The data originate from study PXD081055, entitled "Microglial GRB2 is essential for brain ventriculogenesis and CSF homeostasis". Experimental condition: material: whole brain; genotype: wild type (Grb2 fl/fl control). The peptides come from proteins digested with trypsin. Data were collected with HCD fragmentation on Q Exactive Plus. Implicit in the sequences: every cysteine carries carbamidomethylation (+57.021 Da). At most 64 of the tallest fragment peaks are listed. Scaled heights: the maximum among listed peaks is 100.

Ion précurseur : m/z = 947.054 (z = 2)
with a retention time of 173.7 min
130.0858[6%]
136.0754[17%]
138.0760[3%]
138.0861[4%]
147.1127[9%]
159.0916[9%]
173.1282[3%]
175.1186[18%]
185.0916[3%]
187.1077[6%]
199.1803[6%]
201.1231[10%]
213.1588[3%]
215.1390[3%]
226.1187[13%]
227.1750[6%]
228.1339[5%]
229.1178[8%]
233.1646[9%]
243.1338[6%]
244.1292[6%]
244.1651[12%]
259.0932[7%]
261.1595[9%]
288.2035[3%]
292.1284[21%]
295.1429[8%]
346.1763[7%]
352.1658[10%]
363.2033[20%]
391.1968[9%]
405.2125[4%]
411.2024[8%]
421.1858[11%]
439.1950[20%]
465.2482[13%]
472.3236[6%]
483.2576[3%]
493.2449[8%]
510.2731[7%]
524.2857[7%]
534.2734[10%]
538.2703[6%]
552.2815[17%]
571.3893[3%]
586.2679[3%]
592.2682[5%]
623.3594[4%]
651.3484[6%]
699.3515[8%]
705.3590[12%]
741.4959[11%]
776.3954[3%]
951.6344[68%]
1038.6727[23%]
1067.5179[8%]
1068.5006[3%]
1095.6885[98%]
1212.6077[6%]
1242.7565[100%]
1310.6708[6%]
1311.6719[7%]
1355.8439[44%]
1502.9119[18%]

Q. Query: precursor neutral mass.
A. Take the m/z, subtract 1.00728, multiply what remains by 2, and you get 1892.093 Da.

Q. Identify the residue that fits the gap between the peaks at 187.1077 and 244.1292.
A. The gap amounts to 57.0215; the matching residue is glycine (G) at residue mass 57.0215.

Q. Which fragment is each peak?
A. y1 175.1186, y2 288.2035, y4 472.3236, y5 571.3893, y7 741.4959, y9 951.6344, y10 1038.6727, y11 1095.6885, y12 1242.7565, y13 1355.8439, y14 1502.9119, b2 187.1077, b3 244.1292, b4 391.1968, b5 538.2703, b6 651.3484, b3-H2O 226.1187, a4 363.2033, a5 510.2731, a6 623.3594, int SP 185.0916, int LV 213.1588, int FL-CO 233.1646, int FL 261.1595, int SGF 292.1284, int FF 295.1429, int GFF 352.1658, int LFGS 405.2125, int SGFF 439.1950, int GFFL 465.2482

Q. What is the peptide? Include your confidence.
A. VSGFFLFGSPLGLVLALR, very strong

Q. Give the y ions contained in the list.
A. y1, y2, y4, y5, y7, y9, y10, y11, y12, y13 and y14.

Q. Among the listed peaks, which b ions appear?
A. b2, b3, b4, b5 and b6.

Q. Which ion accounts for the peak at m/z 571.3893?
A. The peak at m/z 571.3893 comes from y5, that is, the last 5 residues (VLALR), charge 1+.

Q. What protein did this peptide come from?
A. Membrane-associated phosphatidylinositol transfer protein 1 (Pitpnm1, O35954), residues 689 to 706.